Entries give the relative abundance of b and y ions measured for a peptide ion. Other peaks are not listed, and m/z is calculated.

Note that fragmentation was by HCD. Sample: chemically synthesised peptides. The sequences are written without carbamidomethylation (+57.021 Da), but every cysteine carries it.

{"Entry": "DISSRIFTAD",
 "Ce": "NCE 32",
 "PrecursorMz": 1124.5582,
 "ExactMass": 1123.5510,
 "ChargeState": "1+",
 "peakList": [[205.082, 0.02, "y2"], [229.118, 0.07, "b2"], [306.130, 0.03, "y3"], [316.150, 0.07, "b3"], [403.182, 0.01, "b4"], [453.198, 0.03, "y4"], [559.283, 0.29, "b5"], [566.282, 0.02, "y5"], [672.367, 0.07, "b6"], [722.383, 0.03, "y6"], [809.415, 0.05, "y7"], [819.436, 0.05, "b7"], [896.447, 0.06, "y8"], [920.484, 0.08, "b8"], [991.521, 0.37, "b9"], [1009.531, 1.00, "y9"]]}

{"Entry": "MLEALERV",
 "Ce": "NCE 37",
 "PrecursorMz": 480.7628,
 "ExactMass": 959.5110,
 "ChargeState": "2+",
 "peakList": [[118.086, 0.01, "y1"], [245.132, 0.20, "b2"], [274.187, 0.16, "y2"], [374.174, 0.05, "b3"], [403.230, 0.12, "y3"], [516.314, 0.19, "y4"], [587.351, 0.59, "y5"], [716.394, 1.00, "y6"], [829.478, 0.29, "y7"]]}

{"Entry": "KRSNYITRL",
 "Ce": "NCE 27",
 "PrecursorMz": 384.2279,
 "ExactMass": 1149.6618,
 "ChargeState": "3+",
 "peakList": [[132.102, 0.02, "y1"], [251.671, 0.02, "y4++"], [288.203, 0.02, "y2"], [325.174, 0.05, "b5++"], [333.203, 0.01, "y5++"], [372.235, 0.03, "b3"], [381.716, 0.02, "b6++"], [389.251, 1.00, "y3"], [486.278, 0.05, "b4"], [502.335, 0.40, "y4"], [511.791, 0.09, "y8++"], [649.342, 0.07, "b5"], [665.398, 0.05, "y5"]]}

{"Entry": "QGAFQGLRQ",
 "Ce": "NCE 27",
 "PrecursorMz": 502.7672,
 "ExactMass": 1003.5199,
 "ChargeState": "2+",
 "peakList": [[147.076, 0.55, "y1"], [186.087, 0.12, "b2"], [257.124, 0.23, "b3"], [301.174, 0.05, "y5++"], [303.178, 0.39, "y2"], [374.709, 0.09, "y6++"], [404.193, 0.30, "b4"], [416.262, 0.35, "y3"], [429.733, 0.09, "b8++"], [473.283, 1.00, "y4"], [532.251, 1.00, "b5"], [589.273, 0.71, "b6"], [601.342, 0.52, "y5"], [702.357, 0.82, "b7"], [748.410, 0.33, "y6"], [819.447, 0.29, "y7"], [858.458, 0.12, "b8"], [876.469, 0.14, "y8"]]}

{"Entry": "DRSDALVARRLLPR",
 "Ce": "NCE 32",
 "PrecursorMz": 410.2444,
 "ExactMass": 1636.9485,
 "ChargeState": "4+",
 "peakList": [[175.119, 0.11, "y1"], [272.135, 0.03, "b2"], [272.172, 0.11, "y2"], [327.554, 0.04, "y8+++"], [327.724, 0.04, "y5++"], [359.167, 0.13, "b3"], [365.249, 0.04, "y9+++"], [380.879, 0.11, "b10+++"], [385.256, 0.04, "y3"], [388.928, 1.00, "y10+++"], [418.574, 0.03, "b11+++"], [427.270, 0.07, "y11+++"], [441.293, 0.08, "y7++"], [456.281, 0.42, "y12+++"], [474.194, 0.79, "b4"], [488.620, 0.11, "b13+++"], [490.827, 0.11, "y8++"], [492.765, 0.02, "b9++"], [498.340, 0.13, "y4"], [545.231, 0.66, "b5"], [547.369, 0.04, "y9++"], [658.315, 0.18, "b6"]]}

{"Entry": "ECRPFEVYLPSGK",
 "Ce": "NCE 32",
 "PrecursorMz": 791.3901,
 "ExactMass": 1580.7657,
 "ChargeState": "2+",
 "peakList": [[147.113, 0.07, "y1"], [204.134, 0.22, "y2"], [291.166, 0.14, "y3"], [388.219, 1.00, "y4"], [446.182, 0.06, "b3"], [459.711, 0.06, "b7++"], [501.303, 0.12, "y5"], [541.242, 0.07, "b8++"], [664.366, 0.04, "y6"], [726.869, 0.11, "y12++"], [819.345, 0.11, "b6"], [918.414, 0.17, "b7"], [1081.477, 0.33, "b8"], [1136.599, 0.04, "y10"], [1194.561, 0.67, "b9"], [1378.646, 0.05, "b11"], [1435.667, 0.03, "b12"]]}

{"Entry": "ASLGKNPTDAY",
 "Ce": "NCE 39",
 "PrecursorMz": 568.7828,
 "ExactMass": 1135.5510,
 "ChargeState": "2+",
 "peakList": [[159.076, 0.36, "b2"], [182.081, 1.00, "y1"], [253.118, 0.23, "y2"], [272.160, 0.01, "b3"], [329.182, 0.05, "b4"], [368.145, 0.02, "y3"], [457.277, 0.05, "b5"], [566.246, 0.19, "y5"], [571.320, 0.19, "b6"], [680.289, 0.02, "y6"], [769.420, 0.02, "b8"], [808.384, 0.01, "y7"], [865.405, 0.07, "y8"], [884.447, 0.04, "b9"], [955.484, 0.02, "b10"], [978.489, 0.01, "y9"]]}

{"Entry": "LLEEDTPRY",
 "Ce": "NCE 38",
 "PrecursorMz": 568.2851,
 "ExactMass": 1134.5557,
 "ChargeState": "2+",
 "peakList": [[227.175, 0.24, "b2"], [338.182, 0.04, "y2"], [356.218, 0.02, "b3"], [435.235, 0.32, "y3"], [536.283, 0.58, "y4"], [651.310, 0.28, "y5"], [780.352, 0.47, "y6"], [909.395, 1.00, "y7"], [1022.479, 0.22, "y8"]]}